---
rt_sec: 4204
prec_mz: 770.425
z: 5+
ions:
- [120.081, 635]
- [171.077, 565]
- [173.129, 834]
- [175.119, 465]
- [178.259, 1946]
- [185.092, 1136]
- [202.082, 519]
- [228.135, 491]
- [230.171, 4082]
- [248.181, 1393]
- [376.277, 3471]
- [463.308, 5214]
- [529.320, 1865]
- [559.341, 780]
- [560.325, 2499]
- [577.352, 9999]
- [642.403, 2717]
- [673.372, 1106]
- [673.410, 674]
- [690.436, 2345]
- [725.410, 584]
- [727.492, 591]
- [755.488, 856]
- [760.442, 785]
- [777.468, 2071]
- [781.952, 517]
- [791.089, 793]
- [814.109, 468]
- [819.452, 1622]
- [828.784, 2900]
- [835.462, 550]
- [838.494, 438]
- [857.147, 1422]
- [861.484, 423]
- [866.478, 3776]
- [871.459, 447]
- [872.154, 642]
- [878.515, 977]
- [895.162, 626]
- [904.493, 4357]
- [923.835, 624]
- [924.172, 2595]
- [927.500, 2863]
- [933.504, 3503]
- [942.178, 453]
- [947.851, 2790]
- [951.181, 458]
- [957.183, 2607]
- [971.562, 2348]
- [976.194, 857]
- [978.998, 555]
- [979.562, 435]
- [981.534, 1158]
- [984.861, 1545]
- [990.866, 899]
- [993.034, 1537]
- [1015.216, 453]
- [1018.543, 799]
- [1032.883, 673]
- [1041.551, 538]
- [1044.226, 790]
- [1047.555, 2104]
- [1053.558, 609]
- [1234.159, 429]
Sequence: [TMT6plex]-GLEILTDMSRPVQLSDRETLLNSATTSLNSK[TMT6plex]
Est. probability: 99%
Mods: a TMT 6/10/11-plex tag on the N-terminus and a TMT 6/10/11-plex tag on K31
Elemental formula: C158[13C]8H285N43[15N]2O56S
Intensity explained: 67%
Backbone bonds with an ion: 19 of 30
Protein: T-complex protein 1 subunit delta (Cct4, A0A8C2MDL6)
Protein's organism: Cricetulus griseus
Observed mass: 3847.089 Da
Assignments:
int NS 202.082
int VQ 228.135
tag ion 230.171
y1 376.277
y2 463.308
b3 529.320
y3-H2O 559.341
y3-NH3 560.325
y3 577.352
b4 642.403
b10 2+ 673.372
y4-NH3 673.410
y4 690.436
a5 727.492
b5 755.488
y5-NH3 760.442
y5 777.468
b19 3+ 791.089
b20 3+ 828.784
b13 2+ 835.462
y6-NH3 861.484
b21 3+ 866.478
y6 878.515
b22 3+ 904.493
b23 3+ 933.504
b24 3+ 957.183
b7 971.562
y7 979.562
b25 3+ 990.866
b16 2+ 993.034
b27 3+ 1053.558
b20-NH3 2+ 1234.159

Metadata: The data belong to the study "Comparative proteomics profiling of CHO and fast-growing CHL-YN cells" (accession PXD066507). The sample was taken from Cricetulus griseus. Experimental condition: tmt channels: CHO-K1-IgG cells, CHL-YN-IgG cells, lung tissue (triplicates); fraction: 24. For digestion, trypsin was used. MS2 spectra: HCD, acquired on Orbitrap Fusion Lumos.